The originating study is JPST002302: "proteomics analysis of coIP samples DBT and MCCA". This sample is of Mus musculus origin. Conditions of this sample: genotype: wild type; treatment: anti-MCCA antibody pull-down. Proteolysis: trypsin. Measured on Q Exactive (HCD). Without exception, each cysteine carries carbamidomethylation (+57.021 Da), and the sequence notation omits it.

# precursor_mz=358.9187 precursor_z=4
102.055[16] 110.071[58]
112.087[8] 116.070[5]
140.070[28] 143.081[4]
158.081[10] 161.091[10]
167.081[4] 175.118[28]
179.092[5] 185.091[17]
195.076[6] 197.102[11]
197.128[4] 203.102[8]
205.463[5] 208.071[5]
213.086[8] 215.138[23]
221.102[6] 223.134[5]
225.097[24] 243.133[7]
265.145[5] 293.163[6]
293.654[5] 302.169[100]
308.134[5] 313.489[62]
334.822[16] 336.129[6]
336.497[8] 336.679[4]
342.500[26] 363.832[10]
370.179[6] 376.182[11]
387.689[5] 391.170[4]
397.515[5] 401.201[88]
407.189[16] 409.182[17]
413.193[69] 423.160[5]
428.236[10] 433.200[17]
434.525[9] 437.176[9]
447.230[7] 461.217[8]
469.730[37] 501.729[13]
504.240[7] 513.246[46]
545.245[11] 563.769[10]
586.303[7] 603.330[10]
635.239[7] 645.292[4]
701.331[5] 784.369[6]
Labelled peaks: 175.118: y1, 223.134: y3++, 603.330: y5, 302.169: y5++, 433.200: y7++, 501.729: y8++, 334.822: y8+++, 545.245: y9++, 363.832: y9+++, 397.515: y10+++, 243.133: b2, 428.236: y3-NH3, 265.145: y4-NH3++, 586.303: y5-NH3, 293.163: y5-H2O++, 293.654: y5-NH3++, 701.331: y6-NH3, 401.201: y7-CH4SO++, 469.730: y8-CH4SO++, 513.246: y9-CH4SO++, 215.138: a2, 102.055: immonium E, 110.071: immonium H, 112.087: immonium R-NH3
Shortlist:
* IETSHM(+15.99)DGTNRR, probability 99%
Formula: C55H93N21O22S
Precursor error: -4.7 ppm
Bonds covered: 7 of 11
Protein: Nidogen-1 (Nid1, P10493)
Protein positions: 1088-1099
Species: Mus musculus
Order not fixed by the main ion series: I1-E2, M6-D7, G8-T9, N10-R11